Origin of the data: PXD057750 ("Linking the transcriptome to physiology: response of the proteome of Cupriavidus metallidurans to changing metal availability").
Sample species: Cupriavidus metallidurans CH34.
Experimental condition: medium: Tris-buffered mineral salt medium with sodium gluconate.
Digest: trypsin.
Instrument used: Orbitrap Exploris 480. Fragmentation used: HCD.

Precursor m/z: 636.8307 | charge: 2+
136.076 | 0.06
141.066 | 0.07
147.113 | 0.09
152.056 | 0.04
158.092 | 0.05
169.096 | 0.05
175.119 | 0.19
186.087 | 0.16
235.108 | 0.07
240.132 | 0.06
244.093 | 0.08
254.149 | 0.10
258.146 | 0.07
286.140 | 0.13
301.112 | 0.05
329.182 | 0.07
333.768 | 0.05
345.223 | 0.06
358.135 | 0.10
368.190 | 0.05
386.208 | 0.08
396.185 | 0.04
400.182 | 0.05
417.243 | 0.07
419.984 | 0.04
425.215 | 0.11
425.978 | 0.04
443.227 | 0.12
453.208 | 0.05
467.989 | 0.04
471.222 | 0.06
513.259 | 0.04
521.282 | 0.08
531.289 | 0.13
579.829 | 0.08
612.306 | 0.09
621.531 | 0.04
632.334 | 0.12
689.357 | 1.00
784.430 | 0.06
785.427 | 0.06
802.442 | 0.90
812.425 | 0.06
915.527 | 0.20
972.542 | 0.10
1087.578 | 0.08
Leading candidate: GGAN[Deamidated]GIIGTGEVAR
Match confidence: 0.99
Alternative assignments: none in contention
Mods: deamidation on N4 | Mass error: -0.1 ppm | Intensity explained: 69% | Bonds covered: 9 of 13 | Precursor neutral mass: 1271.647 Da | Residues whose order the peaks leave open: G1-A3, G10-E11, V12-A13
Peak labels: 175.119 y1 +R, 345.223 y3 +VA, 531.289 y5 +GE, 632.334 y6 +T, 689.357 y7 +G, 802.442 y8 +I, 915.527 y9 +I, 972.542 y10 +G, 1087.578 y11 +N[Deamidated], 186.087 b3 +GGA, 301.112 b4 +N[Deamidated], 358.135 b5 +G, 471.222 b6 +I, 784.430 y8-18, 453.208 b6-18, 158.092 a3, 443.227 a6, 244.093 GAN[Deamidated] internal, 286.140 N[Deamidated]GI internal, 329.182 IGTG internal